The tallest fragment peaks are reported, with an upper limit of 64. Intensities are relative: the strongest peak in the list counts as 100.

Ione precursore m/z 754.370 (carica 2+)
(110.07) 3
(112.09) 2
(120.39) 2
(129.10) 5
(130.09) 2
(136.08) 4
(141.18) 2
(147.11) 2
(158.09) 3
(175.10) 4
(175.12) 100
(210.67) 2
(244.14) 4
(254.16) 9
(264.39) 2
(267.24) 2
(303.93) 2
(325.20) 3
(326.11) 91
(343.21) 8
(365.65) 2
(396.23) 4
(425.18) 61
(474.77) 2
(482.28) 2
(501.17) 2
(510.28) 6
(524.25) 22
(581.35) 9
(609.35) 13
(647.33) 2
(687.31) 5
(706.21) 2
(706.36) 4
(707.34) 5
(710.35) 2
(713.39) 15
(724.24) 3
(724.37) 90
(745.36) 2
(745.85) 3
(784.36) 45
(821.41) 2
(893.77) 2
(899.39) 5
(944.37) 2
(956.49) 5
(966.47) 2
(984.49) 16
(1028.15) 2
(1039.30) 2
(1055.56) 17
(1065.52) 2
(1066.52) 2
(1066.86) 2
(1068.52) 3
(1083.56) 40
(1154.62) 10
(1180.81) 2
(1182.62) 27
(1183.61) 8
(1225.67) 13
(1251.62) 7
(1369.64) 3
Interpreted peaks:
imm. R-NH3 112.09
imm. Y 136.08
y1-NH3 158.09
y1 175.12
b2 254.16
b3 325.20
y2 326.11
b4 396.23
y3 425.18
a5 482.28
b5 510.28
y4 524.25
a6 581.35
b6 609.35
y5 687.31
b7-H2O 706.36
b7-NH3 707.34
b7 724.37
p-H2O^2 745.36
p-NH3^2 745.85
y6 784.36
y7 899.39
a9 956.49
b9-H2O 966.47
b9 984.49
a10 1055.56
b10 1083.56
b11 1182.62
Top candidate: RPAANVDPYVVC[+47.9847]R
Chance of being right: 90%
PTMs: trioxidation on C12
Chemical formula: C63H102N20O21S
Calculated monoisotopic mass: 1506.7249 Da
Explained intensity: 82%
Backbone bonds with an ion: 11 of 12
Protein: Glutamine synthetase (Mp_1g24330, A0AAF6ATS9)
Organism: Marchantia polymorpha
Neutral mass: 1506.725 Da
Residues the ladder does not order: R1-P2

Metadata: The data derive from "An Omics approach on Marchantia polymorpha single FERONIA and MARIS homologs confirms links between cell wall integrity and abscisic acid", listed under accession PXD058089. The specimen is from Marchantia polymorpha. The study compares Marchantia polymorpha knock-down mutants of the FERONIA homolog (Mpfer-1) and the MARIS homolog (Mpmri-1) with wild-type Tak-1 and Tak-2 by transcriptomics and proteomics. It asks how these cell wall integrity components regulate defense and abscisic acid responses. Proteins were proteolysed with trypsin. Measured on Q Exactive Plus (HCD).